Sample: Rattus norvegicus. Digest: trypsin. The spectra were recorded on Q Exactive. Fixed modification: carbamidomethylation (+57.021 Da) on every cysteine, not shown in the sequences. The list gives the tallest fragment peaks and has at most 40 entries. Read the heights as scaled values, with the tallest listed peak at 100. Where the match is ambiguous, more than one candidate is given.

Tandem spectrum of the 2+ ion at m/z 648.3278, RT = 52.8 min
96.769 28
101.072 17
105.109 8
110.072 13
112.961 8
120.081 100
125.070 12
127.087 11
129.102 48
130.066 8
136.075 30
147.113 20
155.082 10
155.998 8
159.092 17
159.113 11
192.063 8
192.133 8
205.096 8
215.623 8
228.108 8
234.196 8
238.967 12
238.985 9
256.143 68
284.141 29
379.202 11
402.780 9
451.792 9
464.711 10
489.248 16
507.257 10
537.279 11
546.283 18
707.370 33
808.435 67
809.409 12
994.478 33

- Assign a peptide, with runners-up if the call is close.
  1. FGPWTSLQTMK | 0.99

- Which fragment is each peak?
  immonium F (120.081), y7 (808.435), y1-H2O (129.102), y6 (707.370), b3-H2O (284.141), y1 (147.113), y9++ (546.283), immonium W (159.092), immonium Q (101.072), y4-H2O (489.248), y9-H2O++ (537.279), int GP-CO (127.087), y3 (379.202), int GP (155.082), y4 (507.257), b2 (205.096)

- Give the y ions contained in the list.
  y1, y3, y4, y6, y7 and y9.

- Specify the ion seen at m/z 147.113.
  The signal at m/z 147.113 is annotated y1: the last residue (K), charge 1+.

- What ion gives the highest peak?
  m/z 120.081, ion immonium F, the immonium ion of phenylalanine.